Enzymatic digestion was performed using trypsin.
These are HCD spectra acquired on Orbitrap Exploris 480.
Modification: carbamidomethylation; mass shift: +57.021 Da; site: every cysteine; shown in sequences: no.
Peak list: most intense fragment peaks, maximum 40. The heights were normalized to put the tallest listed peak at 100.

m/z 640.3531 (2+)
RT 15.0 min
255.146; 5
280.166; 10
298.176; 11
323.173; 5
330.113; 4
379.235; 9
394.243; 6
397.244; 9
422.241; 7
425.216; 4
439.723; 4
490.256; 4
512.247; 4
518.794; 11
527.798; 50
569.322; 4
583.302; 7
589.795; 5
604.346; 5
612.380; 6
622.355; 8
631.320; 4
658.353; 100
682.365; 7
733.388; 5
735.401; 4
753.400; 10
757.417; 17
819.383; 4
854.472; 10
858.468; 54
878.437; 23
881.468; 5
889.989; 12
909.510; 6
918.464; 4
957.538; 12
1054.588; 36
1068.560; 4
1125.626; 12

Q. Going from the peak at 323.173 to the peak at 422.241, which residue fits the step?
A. Difference 99.068, in line with valine (V) (residue mass 99.068).

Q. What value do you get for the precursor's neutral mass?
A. Computed: 1278.692 Da. Method: (m/z − 1.00728) × 2.

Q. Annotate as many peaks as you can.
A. internal PVT-H2O = 280.166; internal PVT = 298.176; b4 = 323.173; a5 = 394.243; internal PVTV = 397.244; b5 = 422.241; internal PAQQ = 425.216; y4 = 490.256; internal PAQQS = 512.247; y10-H2O(2+) = 518.794; y10(2+) = 527.798; b7-H2O = 604.346; b7 = 622.355; y6 = 658.353; y7 = 757.417; y8 = 858.468; y9 = 957.538; y10 = 1054.588; y11 = 1125.626

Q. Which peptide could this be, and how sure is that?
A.
1) GPAPVTVPAQQSK, 0.99

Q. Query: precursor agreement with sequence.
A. Calculated m/z 640.3539 implies an error of -1.2 ppm.

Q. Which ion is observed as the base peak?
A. What appears at m/z 658.353 is y6, namely the last 6 residues (PAQQSK), charge 1+.

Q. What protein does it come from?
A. Carboxypeptidase Q (MXAN_0100, Q1DG40), residues 485 to 497.